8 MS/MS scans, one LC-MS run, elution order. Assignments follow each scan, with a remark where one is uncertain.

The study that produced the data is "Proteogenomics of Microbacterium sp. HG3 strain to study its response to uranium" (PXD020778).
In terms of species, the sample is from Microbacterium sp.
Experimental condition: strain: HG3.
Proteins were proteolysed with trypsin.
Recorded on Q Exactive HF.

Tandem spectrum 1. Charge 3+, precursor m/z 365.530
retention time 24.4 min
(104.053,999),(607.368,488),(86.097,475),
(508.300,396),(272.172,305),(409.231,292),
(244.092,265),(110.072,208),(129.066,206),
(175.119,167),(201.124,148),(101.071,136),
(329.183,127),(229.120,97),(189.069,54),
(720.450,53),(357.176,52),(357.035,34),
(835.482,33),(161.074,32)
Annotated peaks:
- y1 +R, 175.119
- y2 +P, 272.172
- y3 +H, 409.231
- y4 +V, 508.300
- y5 +V, 607.368
- y6 +I, 720.450
- y7 +D, 835.482
- b2 +MG, 189.069
- a2, 161.074
- int GA-CO, 101.071
- int GA, 129.066
- int DI-CO, 201.124
- int DI, 229.120
- int GAD, 244.092
- int GADI, 357.176
- imm(L/I), 86.097
- imm(M), 104.053
- imm(H), 110.072
Rank 1: MGADIVVHPR
Est. probability: 0.99
PTMs: none
Chemical formula: C47H79N15O13S
Source protein: UDP-N-acetylglucosamine 1-carboxyvinyltransferase (murA, A0ACD4B1I0)
Residues: 363-372

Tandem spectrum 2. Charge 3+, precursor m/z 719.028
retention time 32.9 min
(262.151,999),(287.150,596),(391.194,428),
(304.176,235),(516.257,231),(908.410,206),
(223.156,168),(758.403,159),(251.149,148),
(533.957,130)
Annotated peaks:
- y2 +SR, 262.151
- y3 +E, 391.194
- y8, 908.410
- b2 +FR, 304.176
- b4 +PD, 516.257
- b2-NH3, 287.150
- int LH-CO, 223.156
- int LH, 251.149
Rank 1: FRPDVPELHRPYAADESR
Est. probability: 0.90
PTMs: none
Chemical formula: C95H143N29O29
Source protein: L-glyceraldehyde 3-phosphate reductase (mgrA, A0AAJ5SLN0)
Residues: 7-24

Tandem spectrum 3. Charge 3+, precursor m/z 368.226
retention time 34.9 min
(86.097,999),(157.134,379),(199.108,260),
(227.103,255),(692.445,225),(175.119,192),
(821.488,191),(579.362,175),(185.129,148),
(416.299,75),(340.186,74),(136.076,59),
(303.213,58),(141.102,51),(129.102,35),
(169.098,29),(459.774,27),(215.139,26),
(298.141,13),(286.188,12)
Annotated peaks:
- y1 +R, 175.119
- y2 +K, 303.213
- y3 +L, 416.299
- y4 +Y, 579.362
- y5 +L, 692.445
- y6 +E, 821.488
- y7(2+) +P, 459.774
- b2 +IA, 185.129
- y2-NH3, 286.188
- a2, 157.134
- int AP-CO, 141.102
- int AP, 169.098
- int PE-CO, 199.108
- int PE, 227.103
- int APE, 298.141
- int PEL, 340.186
- imm(L/I), 86.097
- imm(Y), 136.076
Rank 1: IAPELYLKR
Est. probability: 0.99
PTMs: none
Chemical formula: C52H87N13O13

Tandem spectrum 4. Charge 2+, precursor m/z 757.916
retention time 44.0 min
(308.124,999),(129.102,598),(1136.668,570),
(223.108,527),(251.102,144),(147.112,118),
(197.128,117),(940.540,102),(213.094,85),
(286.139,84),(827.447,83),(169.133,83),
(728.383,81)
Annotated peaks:
- y1 +K, 147.112
- y6, 728.383
- y7 +V, 827.447
- y8 +I, 940.540
- y10 +PV, 1136.668
- b2 +SY, 251.102
- b3 +G, 308.124
- y1-H2O, 129.102
- a2, 223.108
- int PV-CO, 169.133
- int PV, 197.128
Rank 1: SYGAPVIVHTITEK
Est. probability: 0.99
PTMs: none
Chemical formula: C69H111N17O21

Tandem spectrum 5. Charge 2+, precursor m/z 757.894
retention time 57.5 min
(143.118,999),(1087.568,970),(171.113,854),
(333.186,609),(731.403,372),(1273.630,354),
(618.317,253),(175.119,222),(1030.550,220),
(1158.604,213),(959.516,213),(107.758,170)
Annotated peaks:
- y1 +R, 175.119
- y3 +GT, 333.186
- y6 +AVD, 618.317
- y7 +I, 731.403
- y9 +DI, 959.516
- y10 +A, 1030.550
- y11 +G, 1087.568
- y12 +A, 1158.604
- y13 +D, 1273.630
- b2 +AV, 171.113
- a2, 143.118
Rank 1: AVADAGADIIAVDGTR
Est. probability: 0.99
PTMs: none
Chemical formula: C63H107N19O24

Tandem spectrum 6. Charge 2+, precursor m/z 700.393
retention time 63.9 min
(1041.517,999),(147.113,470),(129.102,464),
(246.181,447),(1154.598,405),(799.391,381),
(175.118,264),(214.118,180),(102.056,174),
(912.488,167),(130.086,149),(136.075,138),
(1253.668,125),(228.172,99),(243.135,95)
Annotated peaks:
- y1 +K, 147.113
- y2 +V, 246.181
- b7, 799.391
- b8 +L, 912.488
- b9 +E, 1041.517
- b10 +I, 1154.598
- b11 +V, 1253.668
- y1-H2O, 129.102
- y1-NH3, 130.086
- y2-H2O, 228.172
- int EL, 243.135
- imm(E), 102.056
Rank 1: RAEAEELLEIVK
Est. probability: 0.90
PTMs: none
Chemical formula: C61H106N16O21

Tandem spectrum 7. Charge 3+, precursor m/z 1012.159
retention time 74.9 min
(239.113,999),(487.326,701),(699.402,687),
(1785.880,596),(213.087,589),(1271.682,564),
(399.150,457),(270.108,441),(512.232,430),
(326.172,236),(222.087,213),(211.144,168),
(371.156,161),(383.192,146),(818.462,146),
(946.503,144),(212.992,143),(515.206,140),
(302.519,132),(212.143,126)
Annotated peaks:
- y4, 487.326
- y6 +PD, 699.402
- b2 +LP, 211.144
- b3 +D, 326.172
- b4 +G, 383.192
- b5 +E, 512.232
- y7-H2O, 818.462
- int PDG, 270.108
- int PDGE, 399.150
Rank 1: LPDGEGMTPTSEIVDRWNAEHPDIQVK
Est. probability: 0.60

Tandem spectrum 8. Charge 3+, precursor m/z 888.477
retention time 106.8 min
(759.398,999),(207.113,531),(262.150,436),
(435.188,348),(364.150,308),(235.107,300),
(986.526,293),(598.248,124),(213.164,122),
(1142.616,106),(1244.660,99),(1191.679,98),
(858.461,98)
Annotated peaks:
- y2 +SR, 262.150
- y7, 759.398
- y8 +V, 858.461
- y9 +Q, 986.526
- b2 +SF, 235.107
- b3 +E, 364.150
- b4 +A, 435.188
- b5 +Y, 598.248
- a2, 207.113
Rank 1: SFEAYPSLVAVAGAKSVQVPLTADSR
Est. probability: 0.90
PTMs: none
Chemical formula: C119H191N31O38
Source protein: Aromatic amino acid aminotransferase (pat, A0A4Y3QPJ0)
Residues: 112-137